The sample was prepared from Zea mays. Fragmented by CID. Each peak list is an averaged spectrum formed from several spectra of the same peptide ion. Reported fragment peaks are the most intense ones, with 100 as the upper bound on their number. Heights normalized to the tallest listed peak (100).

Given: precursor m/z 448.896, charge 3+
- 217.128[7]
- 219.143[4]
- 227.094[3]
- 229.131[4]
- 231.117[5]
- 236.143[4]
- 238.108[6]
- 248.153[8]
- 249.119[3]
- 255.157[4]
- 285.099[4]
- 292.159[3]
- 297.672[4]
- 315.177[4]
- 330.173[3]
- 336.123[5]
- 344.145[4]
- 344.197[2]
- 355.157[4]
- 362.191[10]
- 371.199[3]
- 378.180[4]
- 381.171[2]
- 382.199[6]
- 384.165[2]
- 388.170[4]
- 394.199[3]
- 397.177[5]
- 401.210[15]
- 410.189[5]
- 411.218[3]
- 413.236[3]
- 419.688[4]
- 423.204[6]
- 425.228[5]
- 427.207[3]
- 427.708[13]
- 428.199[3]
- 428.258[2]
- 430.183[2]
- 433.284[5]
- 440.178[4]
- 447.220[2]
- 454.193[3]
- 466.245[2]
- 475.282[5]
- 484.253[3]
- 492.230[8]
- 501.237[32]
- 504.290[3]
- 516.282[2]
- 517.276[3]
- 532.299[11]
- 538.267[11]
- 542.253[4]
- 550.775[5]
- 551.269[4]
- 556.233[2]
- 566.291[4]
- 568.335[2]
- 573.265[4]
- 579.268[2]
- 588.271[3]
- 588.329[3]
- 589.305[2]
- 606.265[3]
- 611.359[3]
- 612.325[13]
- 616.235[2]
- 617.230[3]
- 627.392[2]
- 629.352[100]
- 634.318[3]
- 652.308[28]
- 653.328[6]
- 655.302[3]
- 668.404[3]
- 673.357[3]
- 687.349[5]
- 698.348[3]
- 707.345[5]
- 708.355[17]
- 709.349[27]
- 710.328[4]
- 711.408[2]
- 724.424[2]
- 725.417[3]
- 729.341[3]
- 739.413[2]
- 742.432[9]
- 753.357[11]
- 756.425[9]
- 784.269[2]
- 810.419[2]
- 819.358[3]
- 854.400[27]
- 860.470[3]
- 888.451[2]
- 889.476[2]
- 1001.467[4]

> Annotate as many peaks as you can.
401.210: y3; 538.267: y4; 652.308: y5; 753.357: y6; 854.400: y7; 427.708: y7²⁺; 1001.467: y8; 501.237: y8²⁺; 550.775: y9²⁺; 344.197: b3; 492.230: y8-H2O²⁺; 542.253: y9-NH3²⁺; 378.180: int(MVF); 454.193: int(TTNH); 551.269: y9²⁺ isotope

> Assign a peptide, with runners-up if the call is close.
- LMVFTTNHPER | near certain

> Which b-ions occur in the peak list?
b3.